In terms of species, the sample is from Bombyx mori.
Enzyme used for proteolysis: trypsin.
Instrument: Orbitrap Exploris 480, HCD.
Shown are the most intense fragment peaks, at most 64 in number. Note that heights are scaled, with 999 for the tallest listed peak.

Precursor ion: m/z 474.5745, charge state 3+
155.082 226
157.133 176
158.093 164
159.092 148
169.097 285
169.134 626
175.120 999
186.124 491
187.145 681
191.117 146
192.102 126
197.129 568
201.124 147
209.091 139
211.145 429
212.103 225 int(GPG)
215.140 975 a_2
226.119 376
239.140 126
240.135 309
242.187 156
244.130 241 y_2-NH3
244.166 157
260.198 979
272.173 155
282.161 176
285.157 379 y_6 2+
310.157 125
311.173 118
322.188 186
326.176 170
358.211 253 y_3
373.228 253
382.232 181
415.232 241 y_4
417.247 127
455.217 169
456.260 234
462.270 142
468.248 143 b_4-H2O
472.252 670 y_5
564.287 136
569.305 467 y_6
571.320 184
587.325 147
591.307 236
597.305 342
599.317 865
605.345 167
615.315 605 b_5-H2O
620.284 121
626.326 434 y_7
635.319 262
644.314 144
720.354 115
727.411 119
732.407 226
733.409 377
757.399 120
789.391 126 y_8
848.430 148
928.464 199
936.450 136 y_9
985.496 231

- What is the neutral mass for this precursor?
  Multiplying (m/z − 1.00728) by 3 gives a neutral mass of 1420.702 Da.

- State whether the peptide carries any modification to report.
  Modifications to report: none.

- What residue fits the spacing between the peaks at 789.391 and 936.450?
  The peaks are 147.059 apart, matching phenylalanine (F) with residue mass 147.068.

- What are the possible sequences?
  ELDKFYGPGGPNK [99%]

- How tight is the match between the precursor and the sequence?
  Expected m/z 474.5735; deviation +2.1 ppm.

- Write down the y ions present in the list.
  y3, y4, y5, y6, y7, y8 and y9.

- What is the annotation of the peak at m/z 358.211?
  The signal at m/z 358.211 corresponds to y_3, namely the last 3 residues (PNK), charge 1+.